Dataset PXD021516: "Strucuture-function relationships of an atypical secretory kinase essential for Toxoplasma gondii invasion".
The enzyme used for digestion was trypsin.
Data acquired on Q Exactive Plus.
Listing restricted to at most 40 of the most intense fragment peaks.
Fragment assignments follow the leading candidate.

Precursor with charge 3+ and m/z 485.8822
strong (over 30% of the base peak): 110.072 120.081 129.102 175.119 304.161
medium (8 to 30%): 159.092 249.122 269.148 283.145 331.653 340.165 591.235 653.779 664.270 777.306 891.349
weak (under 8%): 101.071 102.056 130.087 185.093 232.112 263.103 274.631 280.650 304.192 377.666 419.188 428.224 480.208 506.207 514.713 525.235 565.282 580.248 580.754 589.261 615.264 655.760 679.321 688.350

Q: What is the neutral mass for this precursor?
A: It comes to 1454.625 Da, via (m/z − 1.00728) × 3.

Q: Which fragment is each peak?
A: Imm-E = 102.06 | Imm-H = 110.07 | Imm-W = 159.09 | y1 = 175.12 | b7-NH3^2+ = 274.63 | b7^2+ = 283.15 | y2 = 304.16 | b8-NH3^2+ = 331.65 | b8^2+ = 340.17 | y3 = 419.19 | b6 = 428.22 | parent-NH3^3+ = 480.21 | y8^2+ = 514.71 | b7 = 565.28 | y5 = 591.24 | y13-NH3^2+ = 655.76 | y13^2+ = 664.27 | b8 = 679.32 | y6 = 777.31 | y7 = 891.35

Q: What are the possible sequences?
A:
- KGGGGAHNWGDDER | 99%

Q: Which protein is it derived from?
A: Hyaluronan/mRNA-binding protein domain-containing protein (TGGT1_321680, A0A125YT80), residues 177 to 190.

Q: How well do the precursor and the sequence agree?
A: m/z (calc) = 485.8835; error = -2.7 ppm.